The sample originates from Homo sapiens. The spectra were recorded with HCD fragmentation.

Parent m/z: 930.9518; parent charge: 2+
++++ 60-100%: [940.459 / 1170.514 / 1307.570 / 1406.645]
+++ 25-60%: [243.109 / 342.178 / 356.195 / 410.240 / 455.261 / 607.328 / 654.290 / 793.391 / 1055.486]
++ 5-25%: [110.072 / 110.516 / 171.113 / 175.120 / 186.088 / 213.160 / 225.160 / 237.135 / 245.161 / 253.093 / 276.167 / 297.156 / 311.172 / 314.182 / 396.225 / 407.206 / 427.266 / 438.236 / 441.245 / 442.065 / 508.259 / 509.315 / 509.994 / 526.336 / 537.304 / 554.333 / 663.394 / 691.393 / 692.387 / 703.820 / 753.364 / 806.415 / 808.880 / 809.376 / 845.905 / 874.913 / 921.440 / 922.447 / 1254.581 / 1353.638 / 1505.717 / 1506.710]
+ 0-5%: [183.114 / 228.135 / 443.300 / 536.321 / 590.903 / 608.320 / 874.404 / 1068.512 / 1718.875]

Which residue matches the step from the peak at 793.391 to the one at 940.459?
The spacing of 147.068 matches phenylalanine (F), whose residue mass is 147.068.

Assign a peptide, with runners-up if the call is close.
LGGQVVHDDFGEVTMTR (prob. 99%)

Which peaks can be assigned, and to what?
110.07	Imm-H
171.11	b2
175.12	y1
186.09	int(GQ)
228.14	b3
237.14	int(VH)
243.11	int(GGQ)
253.09	int(HD)
276.17	y2
342.18	int(GGQV)
356.20	b4
407.21	y3
427.27	a5
438.24	b5-NH3
455.26	b5
508.26	y4
526.34	a6
536.32	b6-H2O
537.30	b6-NH3
554.33	b6
607.33	y5
654.29	y11++
663.39	a7
691.39	b7
703.82	y12++
753.36	y13++
793.39	y7
806.42	b8
808.88	y14-NH3++
809.38	y14-NH3++ 13C
845.91	y15++
874.40	y16++
921.44	b9
922.45	p-NH3++
940.46	y8
1055.49	y9
1068.51	b10
1170.51	y10
1254.58	b12
1307.57	y11
1353.64	b13
1406.65	y12
1505.72	y13
1506.71	y13 13C

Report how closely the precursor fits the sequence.
We calculate m/z 930.9491, so the error is +2.9 ppm.

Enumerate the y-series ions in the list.
y1, y2, y3, y4, y5, y7, y8, y9, y10, y11, y12, y13, y15 and y16.